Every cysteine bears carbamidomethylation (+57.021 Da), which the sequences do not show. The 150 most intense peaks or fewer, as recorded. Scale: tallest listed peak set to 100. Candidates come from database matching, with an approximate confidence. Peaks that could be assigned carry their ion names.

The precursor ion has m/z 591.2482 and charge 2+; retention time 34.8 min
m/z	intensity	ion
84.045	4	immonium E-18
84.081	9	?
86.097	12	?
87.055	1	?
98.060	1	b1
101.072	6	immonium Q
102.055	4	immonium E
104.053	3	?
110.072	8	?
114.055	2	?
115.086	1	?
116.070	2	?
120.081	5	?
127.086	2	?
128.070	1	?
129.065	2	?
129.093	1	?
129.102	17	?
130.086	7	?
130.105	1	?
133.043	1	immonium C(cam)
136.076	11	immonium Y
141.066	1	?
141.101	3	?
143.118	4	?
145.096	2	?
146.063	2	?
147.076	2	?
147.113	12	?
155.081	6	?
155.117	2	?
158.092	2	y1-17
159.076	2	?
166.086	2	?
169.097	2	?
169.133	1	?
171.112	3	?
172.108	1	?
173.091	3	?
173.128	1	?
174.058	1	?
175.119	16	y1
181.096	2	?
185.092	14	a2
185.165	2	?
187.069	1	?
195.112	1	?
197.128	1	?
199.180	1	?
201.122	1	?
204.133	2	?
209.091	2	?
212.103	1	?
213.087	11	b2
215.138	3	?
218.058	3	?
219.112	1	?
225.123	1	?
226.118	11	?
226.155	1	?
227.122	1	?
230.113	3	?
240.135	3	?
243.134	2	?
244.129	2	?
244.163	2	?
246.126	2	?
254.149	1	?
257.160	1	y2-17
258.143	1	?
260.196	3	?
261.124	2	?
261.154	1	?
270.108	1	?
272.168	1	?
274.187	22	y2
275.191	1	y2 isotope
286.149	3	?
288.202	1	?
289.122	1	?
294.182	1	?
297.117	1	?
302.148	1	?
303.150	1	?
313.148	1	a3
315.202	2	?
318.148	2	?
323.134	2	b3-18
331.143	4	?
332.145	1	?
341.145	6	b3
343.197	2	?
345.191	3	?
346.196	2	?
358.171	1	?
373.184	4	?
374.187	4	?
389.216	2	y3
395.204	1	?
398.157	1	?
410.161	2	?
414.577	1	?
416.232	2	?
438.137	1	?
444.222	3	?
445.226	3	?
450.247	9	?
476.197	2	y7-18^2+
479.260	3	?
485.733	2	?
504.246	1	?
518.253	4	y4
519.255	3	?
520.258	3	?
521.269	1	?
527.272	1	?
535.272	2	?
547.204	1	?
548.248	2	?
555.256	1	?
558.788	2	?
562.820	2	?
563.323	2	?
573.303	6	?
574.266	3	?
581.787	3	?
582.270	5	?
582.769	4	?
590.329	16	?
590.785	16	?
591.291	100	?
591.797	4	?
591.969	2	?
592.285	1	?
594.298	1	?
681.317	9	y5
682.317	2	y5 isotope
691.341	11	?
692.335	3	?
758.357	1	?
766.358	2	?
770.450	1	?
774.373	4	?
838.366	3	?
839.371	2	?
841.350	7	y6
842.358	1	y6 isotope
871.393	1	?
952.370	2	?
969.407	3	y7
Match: [+26.0157]-ADQCYEDVR - fairly high, 85%
Modified residues: an acetaldehyde adduct on the N-terminus
Calculated monoisotopic mass: 1180.4819 Da
Intensity explained: 22%
Bond coverage: 8 of 8
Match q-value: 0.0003
Neutral mass: 1180.482 Da
Stretches of unproven order: none

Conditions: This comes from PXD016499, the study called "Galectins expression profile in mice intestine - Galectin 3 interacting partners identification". The sample derives from Mus musculus. Sample conditions: strain: C57BL/6; material: jejunum enterocytes. Peptides were generated by digestion with trypsin. Fragment ions were generated by HCD.